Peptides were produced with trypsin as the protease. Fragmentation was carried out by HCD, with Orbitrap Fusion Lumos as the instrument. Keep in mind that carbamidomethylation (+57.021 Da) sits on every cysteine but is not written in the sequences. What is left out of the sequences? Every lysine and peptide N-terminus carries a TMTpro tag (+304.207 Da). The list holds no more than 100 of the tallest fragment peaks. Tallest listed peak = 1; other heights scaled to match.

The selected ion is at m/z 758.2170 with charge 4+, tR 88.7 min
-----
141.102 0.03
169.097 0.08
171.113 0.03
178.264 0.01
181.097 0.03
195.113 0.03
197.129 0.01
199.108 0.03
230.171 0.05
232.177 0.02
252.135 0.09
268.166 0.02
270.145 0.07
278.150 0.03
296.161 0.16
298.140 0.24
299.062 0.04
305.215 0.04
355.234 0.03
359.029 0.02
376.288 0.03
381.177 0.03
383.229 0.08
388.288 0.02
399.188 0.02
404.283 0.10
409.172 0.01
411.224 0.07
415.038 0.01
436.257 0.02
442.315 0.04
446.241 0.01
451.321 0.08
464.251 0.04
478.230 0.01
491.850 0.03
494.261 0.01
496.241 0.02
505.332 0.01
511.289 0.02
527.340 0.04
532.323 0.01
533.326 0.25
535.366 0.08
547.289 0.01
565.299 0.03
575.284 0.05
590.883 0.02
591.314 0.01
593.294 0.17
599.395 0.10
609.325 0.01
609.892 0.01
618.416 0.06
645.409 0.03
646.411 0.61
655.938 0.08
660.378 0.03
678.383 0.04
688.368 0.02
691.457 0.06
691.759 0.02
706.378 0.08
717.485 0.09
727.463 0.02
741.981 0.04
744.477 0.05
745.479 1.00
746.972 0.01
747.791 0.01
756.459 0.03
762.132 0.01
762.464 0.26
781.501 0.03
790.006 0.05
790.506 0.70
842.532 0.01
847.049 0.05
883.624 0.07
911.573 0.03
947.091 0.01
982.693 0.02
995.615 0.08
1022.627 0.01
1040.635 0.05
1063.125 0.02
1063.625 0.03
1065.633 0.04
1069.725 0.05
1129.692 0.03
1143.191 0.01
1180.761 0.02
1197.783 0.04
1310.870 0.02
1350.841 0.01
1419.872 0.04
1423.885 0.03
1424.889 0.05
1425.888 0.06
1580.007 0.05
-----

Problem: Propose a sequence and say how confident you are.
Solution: {"VELVPPTPAEIPTAIQSVKK": "99%"}

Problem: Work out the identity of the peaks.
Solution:
745.479 → b(4)
790.506 → y(9)++
646.411 → b(3)
762.464 → y(16)+++
533.326 → b(2)
298.140 → int PAE
593.294 → int PPTPAE
296.161 → int PPT
404.283 → b(1)
599.395 → y(5)++
717.485 → a(4)
252.135 → int TPA-H2O
451.321 → y(1)
655.938 → y(6)++
535.366 → y(4)++
169.097 → int PA
995.615 → y(13)++
383.229 → int IPTA
270.145 → int TPA
883.624 → y(2)
411.224 → int PAEI
618.416 → a(3)
691.457 → y(7)++
1069.725 → y(4)
1580.007 → y(9)
847.049 → y(10)++
1040.635 → b(7)
464.251 → int PPTPA
1197.783 → y(5)
741.981 → y(8)++
305.215 → intact tag
442.315 → y(2)++
527.340 → y(9)+++
781.501 → y(9)-H2O++
199.108 → int PT
278.150 → int PPT-H2O
491.850 → y(3)++
195.113 → int PP
376.288 → a(1)
911.573 → y(11)++
181.097 → int PT-H2O
141.102 → int PA-CO
171.113 → int PT-CO
590.883 → y(5)-NH3++
982.693 → y(3)
496.241 → int PTPAE
511.289 → int PTAIQ
399.188 → int TPAE
1180.761 → y(5)-NH3
1310.870 → y(6)
727.463 → b(4)-H2O
505.332 → a(2)
842.532 → b(5)
609.325 → int PTPAEI
1143.191 → y(16)++
197.129 → int VP
1022.627 → b(7)-H2O
947.091 → y(12)++

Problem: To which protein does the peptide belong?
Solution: ATP synthase F(0) complex subunit g, mitochondrial (Atp5mg, Q9CPQ8), residues 36 to 55.

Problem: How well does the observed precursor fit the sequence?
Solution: Referenced to the computed m/z of 758.2162, the error is +1.0 ppm.

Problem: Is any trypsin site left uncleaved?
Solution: It contains 1, located after K19.